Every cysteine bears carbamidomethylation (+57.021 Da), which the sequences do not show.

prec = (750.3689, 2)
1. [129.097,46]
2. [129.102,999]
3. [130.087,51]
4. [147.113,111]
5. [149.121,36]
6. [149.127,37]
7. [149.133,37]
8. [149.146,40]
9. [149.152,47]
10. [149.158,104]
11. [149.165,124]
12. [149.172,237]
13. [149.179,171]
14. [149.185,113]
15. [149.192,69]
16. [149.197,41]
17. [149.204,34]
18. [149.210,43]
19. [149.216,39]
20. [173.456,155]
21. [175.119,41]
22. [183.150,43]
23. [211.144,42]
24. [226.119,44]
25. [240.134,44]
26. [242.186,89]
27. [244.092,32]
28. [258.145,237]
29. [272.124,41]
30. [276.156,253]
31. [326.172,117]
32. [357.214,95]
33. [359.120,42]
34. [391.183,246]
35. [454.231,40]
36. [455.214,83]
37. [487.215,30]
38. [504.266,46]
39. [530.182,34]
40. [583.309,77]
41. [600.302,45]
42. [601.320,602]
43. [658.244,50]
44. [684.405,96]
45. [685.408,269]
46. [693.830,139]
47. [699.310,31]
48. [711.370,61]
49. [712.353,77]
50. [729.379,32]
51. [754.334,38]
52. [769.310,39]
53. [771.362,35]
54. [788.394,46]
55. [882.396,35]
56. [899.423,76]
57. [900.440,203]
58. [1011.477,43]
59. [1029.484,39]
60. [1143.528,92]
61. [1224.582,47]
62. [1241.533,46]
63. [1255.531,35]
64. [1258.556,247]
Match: IKDNEGNQPIDEK 99%
PTMs: none
Elemental formula: C62H102N18O25
Monoisotopic mass: 1498.7264 Da
Mass error: -2.1 ppm
Bond coverage: 11 of 12
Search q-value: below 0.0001
Source protein: Pyrrolidone-carboxylate peptidase (pcp, Q8RI83)
Protein positions: 90-102
Protein's organism: Fusobacterium nucleatum
Neutral mass: 1498.723 Da
Stretches of unproven order: G6-N7
Annotation:
- 129.102: y1-H2O
- 130.087: y1-NH3
- 147.113: y1
- 183.150: int PI-CO
- 211.144: int PI
- 226.119: int QP
- 242.186: b2
- 244.092: int NE
- 258.145: y2-H2O
- 276.156: y2
- 326.172: int PID
- 357.214: b3
- 359.120: int DNE
- 391.183: y3
- 454.231: b4-NH3
- 455.214: int PIDE
- 487.215: int KDNE
- 504.266: y4
- 583.309: y5-H2O
- 600.302: b5
- 601.320: y5
- 693.830: y12++
- 711.370: y6-H2O
- 712.353: y6-NH3
- 729.379: y6
- 754.334: b7-NH3
- 771.362: b7
- 882.396: b8-NH3
- 899.423: b8
- 900.440: y8
- 1011.477: y9-H2O
- 1029.484: y9
- 1143.528: y10
- 1224.582: b11
- 1241.533: y11-NH3
- 1258.556: y11

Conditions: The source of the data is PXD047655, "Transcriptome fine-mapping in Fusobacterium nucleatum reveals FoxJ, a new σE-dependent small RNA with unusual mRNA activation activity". Organism(s): Fusobacterium nucleatum subsp. nucleatum ATCC 23726. The sample: strain: ATCC 23726; material: cells; genome: NZ_CP028109.1. The proteins underwent trypsin digestion. Run on Orbitrap Fusion, fragmented with HCD.